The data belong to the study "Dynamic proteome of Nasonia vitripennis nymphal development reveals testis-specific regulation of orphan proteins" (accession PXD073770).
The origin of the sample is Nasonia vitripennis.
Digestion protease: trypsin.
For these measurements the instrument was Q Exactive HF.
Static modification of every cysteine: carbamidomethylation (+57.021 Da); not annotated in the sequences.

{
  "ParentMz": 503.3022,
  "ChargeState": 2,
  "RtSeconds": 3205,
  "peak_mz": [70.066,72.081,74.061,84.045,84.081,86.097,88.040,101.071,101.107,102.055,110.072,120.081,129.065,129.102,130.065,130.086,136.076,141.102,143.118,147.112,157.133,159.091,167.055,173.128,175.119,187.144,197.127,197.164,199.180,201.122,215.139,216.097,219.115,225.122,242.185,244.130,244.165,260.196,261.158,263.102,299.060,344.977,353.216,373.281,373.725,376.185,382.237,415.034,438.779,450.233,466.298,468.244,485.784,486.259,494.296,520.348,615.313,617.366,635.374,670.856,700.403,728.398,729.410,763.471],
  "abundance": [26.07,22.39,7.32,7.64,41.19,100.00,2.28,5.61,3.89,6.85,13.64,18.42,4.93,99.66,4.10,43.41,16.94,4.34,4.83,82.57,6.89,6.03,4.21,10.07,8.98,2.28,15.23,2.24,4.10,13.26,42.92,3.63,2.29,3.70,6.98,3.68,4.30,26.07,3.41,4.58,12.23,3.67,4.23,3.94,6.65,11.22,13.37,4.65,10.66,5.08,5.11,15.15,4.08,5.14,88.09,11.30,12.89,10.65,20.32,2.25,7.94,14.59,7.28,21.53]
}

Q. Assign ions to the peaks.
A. y1 147.112, y2 260.196, y3 373.281, y4 520.348, y5 635.374, y6 763.471, y6 2+ 382.237, y7 2+ 438.779, b4 486.259, y1-H2O 129.102, y1-NH3 130.086, y2-H2O 242.185, y5-H2O 617.366, y6-NH3 2+ 373.725, b2-H2O 225.122, b3-H2O 353.216, b4-H2O 468.244, b5-H2O 615.313, b6-H2O 728.398, a1 102.055, a2 215.139, parent-H2O 2+ 494.296, internal-KD 244.130, internal-FL 261.158, internal-DF 263.102, internal-DFL 376.185, imm E-H2O 84.045, imm K-NH3 84.081, imm L/I 86.097, imm D 88.040, imm K 101.107, imm F 120.081

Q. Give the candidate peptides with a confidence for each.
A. EIKDFLLK
Reliability: firm, 99%
Alternative assignments: none

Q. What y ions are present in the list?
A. y1, y2, y3, y4, y5, y6 and y7.

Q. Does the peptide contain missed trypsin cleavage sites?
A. Uncut after K3; total 1.